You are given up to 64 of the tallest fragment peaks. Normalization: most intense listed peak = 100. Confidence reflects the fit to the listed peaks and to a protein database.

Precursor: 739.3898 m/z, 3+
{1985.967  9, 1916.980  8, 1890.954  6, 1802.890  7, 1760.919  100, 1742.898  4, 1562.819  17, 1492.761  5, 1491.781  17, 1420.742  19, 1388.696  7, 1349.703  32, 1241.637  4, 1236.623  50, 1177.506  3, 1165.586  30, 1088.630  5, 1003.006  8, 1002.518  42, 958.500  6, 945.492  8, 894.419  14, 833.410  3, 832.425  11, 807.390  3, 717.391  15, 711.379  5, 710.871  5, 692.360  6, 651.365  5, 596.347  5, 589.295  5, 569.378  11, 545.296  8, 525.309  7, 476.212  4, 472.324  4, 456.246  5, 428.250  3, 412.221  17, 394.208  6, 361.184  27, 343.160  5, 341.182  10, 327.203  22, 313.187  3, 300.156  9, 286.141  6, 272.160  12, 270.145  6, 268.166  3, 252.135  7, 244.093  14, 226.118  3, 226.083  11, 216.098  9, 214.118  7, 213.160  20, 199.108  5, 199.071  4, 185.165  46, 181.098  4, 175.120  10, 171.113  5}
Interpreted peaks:
m/z 175.120: y1+ +R
m/z 361.184: y3+ +GE
m/z 181.098: y3++
m/z 476.212: y4+ +D
m/z 589.295: y5+ +L
m/z 717.391: y6+ +K
m/z 832.425: y7+ +D
m/z 945.492: y8+ +L
m/z 1002.518: y9+ +G
m/z 1165.586: y10+ +Y
m/z 1236.623: y11+ +A
m/z 1349.703: y12+ +I
m/z 1420.742: y13+ +A
m/z 710.871: y13++
m/z 1491.781: y14+ +A
m/z 1562.819: y15+ +A
m/z 1760.919: y17+ +PT
m/z 213.160: b2+ +IV
m/z 327.203: b3+ +N
m/z 456.246: b4+ +E
m/z 1742.898: y17-H2O+
m/z 185.165: a2+
m/z 428.250: a4+
m/z 171.113: internal-GL
m/z 199.108: internal-PT
m/z 214.118: internal-VN
m/z 216.098: internal-NE-CO
m/z 226.083: internal-NE-H2O
m/z 244.093: internal-NE
m/z 252.135: internal-PTA-H2O
m/z 270.145: internal-PTA
m/z 286.141: internal-GLD
m/z 341.182: internal-PTAA
m/z 343.160: internal-VNE
m/z 412.221: internal-PTAAA
Potential peptides:
1. IVNEPTAAAIAYGLDKLDGER (firm)
Molecular formula: C97H158N26O33; Mass error: -0.4 ppm; Matched intensity: 77%; Backbone bonds with an ion: 17 of 20

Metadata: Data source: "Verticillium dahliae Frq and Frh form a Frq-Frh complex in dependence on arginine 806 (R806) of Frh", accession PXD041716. Taxon: Verticillium dahliae JR2. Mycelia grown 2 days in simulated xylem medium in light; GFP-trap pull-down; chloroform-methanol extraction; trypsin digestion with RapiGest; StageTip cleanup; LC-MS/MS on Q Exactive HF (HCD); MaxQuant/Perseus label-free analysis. Experimental condition: strain: JR2; material: mycelium; medium: simulated xylem medium; time: 2 days; extract: GFP pull-down eluate. Protease for the digest: trypsin. The spectra were recorded on Q Exactive HF. Fragment m/z values are singly charged equivalents where a charge could be assigned, and as recorded otherwise.